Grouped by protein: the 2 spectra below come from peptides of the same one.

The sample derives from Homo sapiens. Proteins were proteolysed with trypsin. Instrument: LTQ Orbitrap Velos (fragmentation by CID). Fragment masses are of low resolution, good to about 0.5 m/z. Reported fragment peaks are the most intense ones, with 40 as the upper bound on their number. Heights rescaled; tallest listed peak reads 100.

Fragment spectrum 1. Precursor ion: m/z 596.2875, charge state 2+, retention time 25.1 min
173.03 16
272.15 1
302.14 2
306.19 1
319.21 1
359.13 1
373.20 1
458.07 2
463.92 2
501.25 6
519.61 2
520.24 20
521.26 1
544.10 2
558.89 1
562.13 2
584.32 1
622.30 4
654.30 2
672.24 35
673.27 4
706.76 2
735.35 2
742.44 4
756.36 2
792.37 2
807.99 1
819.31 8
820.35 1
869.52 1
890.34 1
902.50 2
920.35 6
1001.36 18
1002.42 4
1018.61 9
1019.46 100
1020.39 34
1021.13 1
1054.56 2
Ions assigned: b9+ = 1019.46, b6+ = 672.24, b9+ M+1 = 1020.39, y5+ = 520.24, b9-H2O+ = 1001.36, y2+ = 173.03, b7+ = 819.31, b8+ = 920.35, b6+ M+1 = 673.27, b4+ = 458.07, b2+ = 302.14, y3+ = 272.15, y5+ M+1 = 521.26, b7+ M+1 = 820.35, y4+ = 373.20
Call: DWGVDVFTVPG (prob. 99%)

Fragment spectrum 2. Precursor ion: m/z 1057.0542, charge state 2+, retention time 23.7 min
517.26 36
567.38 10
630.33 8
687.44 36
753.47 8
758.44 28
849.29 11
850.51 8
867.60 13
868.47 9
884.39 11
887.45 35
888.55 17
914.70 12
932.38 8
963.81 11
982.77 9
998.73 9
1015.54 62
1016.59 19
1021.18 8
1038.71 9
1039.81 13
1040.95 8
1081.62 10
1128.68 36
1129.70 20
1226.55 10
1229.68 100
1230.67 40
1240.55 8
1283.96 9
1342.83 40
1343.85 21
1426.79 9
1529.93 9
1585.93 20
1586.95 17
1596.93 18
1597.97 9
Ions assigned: y11+ = 1229.68, y9+ = 1015.54, y12+ = 1342.83, y11+ M+1 = 1230.67, y4+ = 517.26, y6+ = 687.44, y10+ = 1128.68, y8+ = 887.45, y7+ = 758.44, y12+ M+1 = 1343.85, y14+ = 1585.93, y10+ M+1 = 1129.70, y9+ M+1 = 1016.59, b15+ = 1596.93, y8+ M+1 = 888.55, y14+ M+1 = 1586.95, b8-NH3+ = 867.60, y16++ = 914.70, b8+ = 884.39, b11+ = 1226.55, b10-NH3+ = 1081.62, b6-H2O+ = 567.38, b13+ = 1426.79, b15+ M+1 = 1597.97, b8-NH3+ M+1 = 868.47, y5+ = 630.33, b7-H2O+ = 753.47
Call: SVVNQGWITLQEAGINLDR (prob. 99%)

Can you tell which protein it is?
Bifunctional ligase/repressor BirA (birA, P06709, Escherichia coli).

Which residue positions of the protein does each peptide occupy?
DWGVDVFTVPG (45-55), SVVNQGWITLQEAGINLDR (217-235).

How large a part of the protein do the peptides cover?
9% of the protein: 30 of 321 residues.